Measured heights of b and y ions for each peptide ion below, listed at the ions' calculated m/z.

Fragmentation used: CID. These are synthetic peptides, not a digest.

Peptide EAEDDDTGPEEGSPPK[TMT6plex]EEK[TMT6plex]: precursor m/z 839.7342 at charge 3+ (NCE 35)
317.68 3 y_3++
330.13 3 b_3
376.28 6 y_1
445.16 2 b_4
496.31 5 y_4++
505.32 22 y_2
544.84 7 y_5++
560.18 6 b_5
593.37 100 y_6++
634.36 3 y_3
636.88 11 y_7++
665.39 54 y_8++
675.21 34 b_6
729.91 17 y_9++
776.26 12 b_7
871.47 34 y_12++
922.00 14 y_13++
942.42 2 b_16++
979.51 8 y_14++
1006.94 3 b_17++
1037.02 7 y_15++
1071.46 1 b_18++
1094.54 2 y_16++
1159.06 3 y_17++
1185.72 1 y_6
1188.42 4 b_11
1245.44 3 b_12
1332.47 6 b_13
1429.52 1 b_14

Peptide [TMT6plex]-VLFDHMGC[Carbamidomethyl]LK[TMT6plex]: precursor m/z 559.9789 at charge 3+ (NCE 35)
325.20 3 y_3++
329.24 2 b_1
353.71 1 y_4++
376.28 32 y_1
419.23 10 y_5++
421.24 100 b_5++
442.32 2 b_2
486.76 32 b_6++
487.76 19 y_6++
489.36 24 y_2
515.27 29 b_7++
545.27 3 y_7++
589.39 2 b_3
595.29 21 b_8++
649.39 15 y_3
651.83 11 b_9++
675.35 3 y_9++
704.42 37 b_4
706.41 70 y_4
837.45 18 y_5
841.48 20 b_5

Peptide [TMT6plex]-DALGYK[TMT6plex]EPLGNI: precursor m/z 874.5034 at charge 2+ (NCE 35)
345.20 12 b_1
416.25 9 y_4
513.30 7 y_5
529.32 10 b_3
553.83 9 b_6++
586.34 7 b_4
618.36 26 b_7++
642.35 1 y_6
666.89 12 y_10++
723.42 37 b_9++
749.40 7 b_5
751.93 22 b_10++
808.96 100 b_11++
999.60 9 y_7
1106.66 9 b_6
1162.67 5 y_8
1219.69 16 y_9
1235.70 19 b_7
1332.77 6 y_10
1403.81 11 y_11

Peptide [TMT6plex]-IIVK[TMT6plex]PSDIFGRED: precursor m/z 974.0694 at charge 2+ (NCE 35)
343.25 17 b_1
456.34 22 b_2
476.21 3 y_4
555.41 15 b_3
606.39 17 b_7++
623.28 5 y_5
662.93 3 b_8++
696.87 8 y_10++
736.36 100 y_6
746.40 10 y_11++
764.98 5 b_10++
802.95 25 y_12++
843.03 22 b_11++
851.39 10 y_7
907.55 23 b_12++
912.66 63 b_4
938.42 7 y_8
1035.47 60 y_9
1211.78 82 b_7
1324.86 5 b_8
1392.73 18 y_10
1471.93 3 b_9
1491.80 17 y_11
1604.88 22 y_12

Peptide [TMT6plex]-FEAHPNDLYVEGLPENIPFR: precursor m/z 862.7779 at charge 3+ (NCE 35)
357.69 2 b_4++
377.24 8 b_1
419.24 18 y_3
436.73 2 y_7++
463.24 2 b_6++
506.28 10 b_2
520.75 33 b_7++
521.79 2 y_9++
532.32 4 y_4
577.32 54 b_3
586.31 4 y_10++
635.84 4 y_11++
646.37 7 y_5
658.83 61 b_9++
708.36 73 b_10++
714.38 34 b_4
717.37 2 y_12++
772.88 59 b_11++
773.92 4 y_13++
775.41 10 y_6
801.39 89 b_12++
831.43 14 y_14++
872.46 100 y_7
888.45 4 y_15++
906.46 2 b_14++
925.47 2 b_6
936.98 19 y_16++
985.55 11 y_8
1005.51 3 y_17++
1028.00 10 b_16++
1040.50 12 b_7
1041.03 7 y_18++
1042.57 42 y_9
1084.55 40 b_17++
1105.55 9 y_19++
1133.07 1 b_18++
1153.58 8 b_8
1171.61 33 y_10
1206.61 9 b_19++
1270.68 19 y_11
1316.65 2 b_9
1433.74 9 y_12
1546.83 1 y_13
1714.86 4 b_13

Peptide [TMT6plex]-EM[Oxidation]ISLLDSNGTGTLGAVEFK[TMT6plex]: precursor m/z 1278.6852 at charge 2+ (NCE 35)
376.28 6 y_1
506.25 5 b_2
523.34 22 y_2
619.33 8 b_3
626.36 2 y_10++
652.39 19 y_3
654.87 3 y_11++
706.36 10 b_4
751.46 12 y_4
755.41 7 y_13++
819.45 8 b_5
822.49 8 y_5
869.46 14 y_15++
879.51 24 y_6
932.53 9 b_6
992.60 7 y_7
1047.56 32 b_7
1093.65 3 y_8
1099.58 2 y_19++
1134.59 2 b_8
1150.67 11 y_9
1248.63 100 b_9
1251.71 13 y_10
1305.66 2 b_10
1308.74 7 y_11
1406.70 6 b_11
1422.78 6 y_12
1509.81 29 y_13
1564.77 3 b_13
1624.84 6 y_14
1677.86 2 b_14
1737.92 5 y_15
1805.92 1 b_16
1904.98 2 b_17

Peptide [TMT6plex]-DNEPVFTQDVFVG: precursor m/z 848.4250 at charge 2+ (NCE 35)
322.18 18 y_3
588.28 64 b_3
664.33 18 y_6
765.38 27 y_7
784.40 100 b_5
912.45 18 y_8
931.47 82 b_6
1032.52 27 b_7
1108.57 27 y_10
1160.58 18 b_8
1275.61 18 b_9
1374.67 73 b_10

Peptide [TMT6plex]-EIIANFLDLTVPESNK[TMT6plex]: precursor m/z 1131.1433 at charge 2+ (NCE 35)
359.21 5 b_1
376.28 2 y_1
472.30 9 b_2
490.32 3 y_2
577.35 11 y_3
585.38 12 b_3
656.42 12 b_4
706.39 1 y_4
770.46 13 b_5
803.45 100 y_5
902.51 17 y_6
917.53 15 b_6
1003.56 18 y_7
1030.61 14 b_7
1116.65 17 y_8
1145.64 28 b_8
1231.67 13 y_9
1258.72 23 b_9
1344.76 10 y_10
1359.77 12 b_10
1458.84 7 b_11
1491.83 5 y_11
1605.87 6 y_12
1676.91 6 y_13
1684.94 1 b_13
1789.99 3 y_14
1886.01 1 b_15
1903.07 1 y_15

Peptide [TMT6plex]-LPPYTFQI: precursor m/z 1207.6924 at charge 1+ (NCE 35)
700.42 3 b_4
768.39 2 y_6
801.47 4 b_5
865.45 100 y_7
948.54 5 b_6
1076.60 8 b_7

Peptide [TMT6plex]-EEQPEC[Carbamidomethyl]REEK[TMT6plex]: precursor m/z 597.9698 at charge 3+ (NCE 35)
359.21 8 b_1
376.28 12 y_1
395.73 2 y_4++
475.75 100 y_5++
488.26 20 b_2
505.32 10 y_2
540.27 5 y_6++
579.77 39 b_7++
616.31 23 b_3
634.36 12 y_3
644.30 16 b_8++
652.83 21 y_8++
708.82 11 b_9++
713.37 1 b_4
717.35 21 y_9++
790.46 1 y_4
842.41 38 b_5
1002.44 1 b_6

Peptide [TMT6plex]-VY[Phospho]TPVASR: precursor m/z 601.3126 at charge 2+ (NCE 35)
175.12 4 y_1
262.15 11 y_2
315.68 10 y_6++
329.24 8 b_1
333.19 65 y_3
432.26 2 y_4
529.31 15 y_5
572.27 6 b_2
630.36 5 y_6
673.32 19 b_3
770.37 2 b_4
869.44 100 b_5
873.39 13 y_7
940.47 27 b_6
1027.51 8 b_7

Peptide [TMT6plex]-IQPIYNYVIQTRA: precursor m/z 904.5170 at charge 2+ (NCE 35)
343.25 34 b_1
344.21 7 y_6++
347.20 2 y_3
471.31 63 b_2
475.26 6 y_4
568.37 4 b_3
588.35 9 y_5
669.36 2 y_11++
681.45 15 b_4
687.41 8 y_6
733.39 2 y_12++
844.51 10 b_5
850.48 10 y_7
859.99 12 b_12++
958.56 12 b_6
964.52 12 y_8
1121.62 10 b_7
1127.58 18 y_9
1220.69 18 b_8
1240.67 4 y_10
1333.77 12 b_9
1337.72 100 y_11
1461.83 4 b_10
1465.78 39 y_12
1562.88 1 b_11